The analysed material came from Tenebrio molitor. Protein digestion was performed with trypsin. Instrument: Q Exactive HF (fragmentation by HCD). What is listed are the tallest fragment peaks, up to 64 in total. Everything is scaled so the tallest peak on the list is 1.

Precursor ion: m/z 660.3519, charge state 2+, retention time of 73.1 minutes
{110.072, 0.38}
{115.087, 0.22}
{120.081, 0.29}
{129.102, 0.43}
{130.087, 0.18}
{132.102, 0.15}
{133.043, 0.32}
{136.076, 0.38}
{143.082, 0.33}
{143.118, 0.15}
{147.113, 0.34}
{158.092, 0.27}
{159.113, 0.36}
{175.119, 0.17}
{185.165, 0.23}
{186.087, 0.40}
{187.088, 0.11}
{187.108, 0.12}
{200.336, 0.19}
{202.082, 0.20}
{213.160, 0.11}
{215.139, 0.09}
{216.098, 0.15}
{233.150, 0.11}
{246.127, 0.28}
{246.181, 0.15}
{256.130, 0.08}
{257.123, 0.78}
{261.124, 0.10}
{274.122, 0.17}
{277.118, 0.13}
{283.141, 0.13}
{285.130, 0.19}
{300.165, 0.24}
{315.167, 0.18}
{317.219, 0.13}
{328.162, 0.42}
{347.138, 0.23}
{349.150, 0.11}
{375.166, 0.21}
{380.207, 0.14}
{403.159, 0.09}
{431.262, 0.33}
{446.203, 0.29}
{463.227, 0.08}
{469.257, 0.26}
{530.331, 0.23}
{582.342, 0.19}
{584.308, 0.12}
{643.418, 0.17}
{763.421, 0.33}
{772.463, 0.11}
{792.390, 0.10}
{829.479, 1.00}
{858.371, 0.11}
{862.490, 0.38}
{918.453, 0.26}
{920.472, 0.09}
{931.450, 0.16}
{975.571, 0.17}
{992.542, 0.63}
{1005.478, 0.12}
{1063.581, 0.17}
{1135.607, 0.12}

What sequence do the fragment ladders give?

The 2+ precursor ion, m/z 660.3519, has neutral mass 1318.689 Da.

y series | from C-terminus | start H2O + H+ (19.018):
y1 147.113: +128.095 = K
y2 246.181: +99.068 = V
y3 317.219: +71.038 = A
y4 431.262: +114.043 = N
y5 530.331: +99.069 = V
y6 643.418: +113.087 = L/I
y7 772.463: +129.045 = E
y8 829.479: +57.016 = G
y9 992.542: +163.063 = Y
y10 1063.581: +71.039 = A
Beyond the last y ion, up to the whole peptide (MH+): 256.12 = a mass that would fit Q + Q

In the b series, reading runs from the N-terminus and begins at a proton (1.007):
b2 143.082: +142.075 = a mass that would fit A + A
b3 257.123: +114.041 = N
b4 328.162: +71.039 = A

Together the steps give <gap 142.075>NAYGELVNAVK, with each open stretch written as its mass. Leu and Ile weigh the same, so both are written L.

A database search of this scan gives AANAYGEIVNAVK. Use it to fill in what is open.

AA weighs 142.074, for the gap of 142.075.
Peptide mass: 1318.688 Da (calculated).

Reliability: near certain, 99%
Peak labels:
115.09  a2
129.10  y1-H2O
130.09  y1-NH3
136.08  immonium Y
143.08  b2
147.11  y1
246.18  y2
257.12  b3
300.17  a4
317.22  y3
328.16  b4
349.15  internal-NAY
431.26  y4
530.33  y5
643.42  y6
772.46  y7
829.48  y8
992.54  y9
1063.58  y10